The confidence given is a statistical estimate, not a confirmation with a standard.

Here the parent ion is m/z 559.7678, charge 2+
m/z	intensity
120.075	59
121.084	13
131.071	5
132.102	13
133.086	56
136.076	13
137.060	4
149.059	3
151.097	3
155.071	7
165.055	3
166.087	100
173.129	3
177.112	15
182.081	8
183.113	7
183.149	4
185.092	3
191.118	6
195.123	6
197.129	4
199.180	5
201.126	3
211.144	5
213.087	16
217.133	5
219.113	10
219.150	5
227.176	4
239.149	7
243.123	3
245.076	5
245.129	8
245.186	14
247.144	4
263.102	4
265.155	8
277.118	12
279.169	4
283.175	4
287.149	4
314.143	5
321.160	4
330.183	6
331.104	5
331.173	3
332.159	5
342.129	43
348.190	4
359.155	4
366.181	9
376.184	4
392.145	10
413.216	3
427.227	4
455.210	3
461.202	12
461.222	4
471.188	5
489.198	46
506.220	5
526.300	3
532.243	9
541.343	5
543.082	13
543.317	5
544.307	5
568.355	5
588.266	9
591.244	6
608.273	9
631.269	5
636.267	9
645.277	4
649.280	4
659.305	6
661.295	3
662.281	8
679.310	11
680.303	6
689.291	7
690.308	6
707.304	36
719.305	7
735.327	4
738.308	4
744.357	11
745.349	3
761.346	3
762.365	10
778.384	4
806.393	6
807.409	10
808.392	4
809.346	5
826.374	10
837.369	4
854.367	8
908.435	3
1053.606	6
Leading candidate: FAFPDEFVF
Estimated confidence: 0.98
Chemical formula: C58H71N9O14; Theoretical neutral mass: 1117.5120 Da; Error: +8.0 ppm; Cleavages seen: 5 of 8; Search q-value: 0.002
Assignments:
mz,ion
166.087,y1
191.118,a2
219.113,b2
247.144,y2-H2O
265.155,y2
342.129,int PDE
366.181,b3
376.184,int EFV
392.145,int DEF
489.198,int FPDE
588.266,int PDEFV
679.310,a6
689.291,b6-H2O
707.304,b6
826.374,a7
854.367,b7

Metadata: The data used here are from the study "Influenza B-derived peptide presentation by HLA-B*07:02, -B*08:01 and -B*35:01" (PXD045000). Sampled organism(s): Homo sapiens. Recorded for this sample: strain: C1R.B*35:01; material: B-lymphoblastoid cells; genotype: transfected with HLA-B*35:01; treatment: uninfected; extract: HLA class I peptides immunopurified with W6/32 antibody; fraction: pool 5. No digest: the peptides were measured without adding a protease. Mass spectrometer used: Q Exactive.